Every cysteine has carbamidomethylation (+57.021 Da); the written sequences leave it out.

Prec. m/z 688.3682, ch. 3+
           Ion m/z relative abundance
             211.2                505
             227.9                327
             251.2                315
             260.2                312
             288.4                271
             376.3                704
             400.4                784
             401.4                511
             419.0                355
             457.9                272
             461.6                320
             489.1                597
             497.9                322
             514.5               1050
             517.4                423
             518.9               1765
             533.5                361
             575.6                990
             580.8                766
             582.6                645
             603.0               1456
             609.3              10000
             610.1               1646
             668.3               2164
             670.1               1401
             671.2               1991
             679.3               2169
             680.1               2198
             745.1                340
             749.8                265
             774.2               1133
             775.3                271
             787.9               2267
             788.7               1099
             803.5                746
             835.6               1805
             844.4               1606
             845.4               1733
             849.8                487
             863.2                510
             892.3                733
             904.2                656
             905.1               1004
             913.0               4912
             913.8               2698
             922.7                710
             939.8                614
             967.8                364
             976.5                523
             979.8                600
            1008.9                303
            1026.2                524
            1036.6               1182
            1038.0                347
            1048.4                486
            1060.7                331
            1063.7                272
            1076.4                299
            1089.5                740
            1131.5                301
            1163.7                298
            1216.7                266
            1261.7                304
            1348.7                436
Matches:
1. [Delta:H(2)C(2)]-VIHLSNLPHSGYSDSAVLK | highly likely
Modified residues: an acetaldehyde adduct on the N-terminus; Monoisotopic mass: 2062.0847 Da; Precursor error: -1.0 ppm; Matched intensity: 35%; Bonds covered: 6 of 18; Observed mass: 2062.083 Da
What each peak is:
mz,ion
211.2,a2
260.2,y2
376.3,b3
517.4,y5
609.3,y17³⁺
774.2,b14²⁺
787.9,y15²⁺
803.5,b7
835.6,y16-H2O²⁺
913.0,y17²⁺

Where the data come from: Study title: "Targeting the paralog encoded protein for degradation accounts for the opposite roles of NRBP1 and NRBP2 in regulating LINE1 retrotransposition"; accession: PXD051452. The sample originates from Homo sapiens. Experimental condition: strain: MCF-7; material: cells; extract: immunoprecipitate, in-gel trypsin digest. For digestion, trypsin was used. Low-resolution MS/MS; allow 0.5 m/z on fragment masses.